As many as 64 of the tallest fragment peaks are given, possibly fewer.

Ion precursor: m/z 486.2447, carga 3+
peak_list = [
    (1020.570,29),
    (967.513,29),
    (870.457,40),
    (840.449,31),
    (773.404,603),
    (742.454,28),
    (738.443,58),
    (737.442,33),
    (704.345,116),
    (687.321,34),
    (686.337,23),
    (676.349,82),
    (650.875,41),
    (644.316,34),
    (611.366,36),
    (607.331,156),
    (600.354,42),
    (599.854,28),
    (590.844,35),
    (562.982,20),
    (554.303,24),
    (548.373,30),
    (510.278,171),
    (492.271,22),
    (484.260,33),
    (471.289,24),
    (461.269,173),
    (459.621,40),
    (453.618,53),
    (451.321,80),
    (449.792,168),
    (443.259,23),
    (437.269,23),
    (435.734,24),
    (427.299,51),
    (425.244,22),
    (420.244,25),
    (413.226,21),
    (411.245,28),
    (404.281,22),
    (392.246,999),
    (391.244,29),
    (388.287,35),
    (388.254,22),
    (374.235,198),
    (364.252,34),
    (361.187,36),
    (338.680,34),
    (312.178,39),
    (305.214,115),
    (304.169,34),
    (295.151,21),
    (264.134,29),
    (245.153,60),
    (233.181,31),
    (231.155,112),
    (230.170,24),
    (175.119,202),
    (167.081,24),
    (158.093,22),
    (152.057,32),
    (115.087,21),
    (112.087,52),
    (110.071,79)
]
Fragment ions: 110.071 imm(H); 112.087 imm(R-17); 158.093 y1-17; 175.119 y1; 295.151 y2-17; 304.169 y5^2; 305.214 cleaved tag; 312.178 y2; 338.680 y6-98^2; 364.252 a1; 392.246 b1; 413.226 y3; 435.734 y8-98^2; 471.289 b2-18; 484.260 y9-98^2; 492.271 y4-18; 510.278 y4; 607.331 y5; 676.349 y6-98; 773.404 y7-98; 870.457 y8-98; 967.513 y9-98
Match: (tmtpro)-SPPPS(ph)PPTHR [good, 90%]
Modifications: a TMTpro tag on the N-terminus and phosphorylation on S5
Formula: C55[13C]7H99N16[15N]2O20P
Monoisotopic mass: 1455.7196 Da
Precursor mass error: -5.0 ppm
Explained intensity: 59%
Cleavages seen: 6 of 9
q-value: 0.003
From protein: Nuclear envelope pore membrane protein POM 121 (POM121, Q96HA1)
Location: 184-193
Precursor neutral mass: 1455.712 Da

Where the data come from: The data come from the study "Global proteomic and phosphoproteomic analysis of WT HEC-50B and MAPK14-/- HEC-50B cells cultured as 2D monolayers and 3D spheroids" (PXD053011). Sample origin: Homo sapiens. Experimental condition: strain: HEC-50B; material: cells; time: 12 days culture; extract: phosphopeptides (Fe-NTA enrichment); mixed conditions: wild type and MAPK14 knockout, 2D monolayer and 3D spheroid; fraction: 1. Proteins were cut into peptides with trypsin. Run on Orbitrap Exploris 480, fragmented with HCD.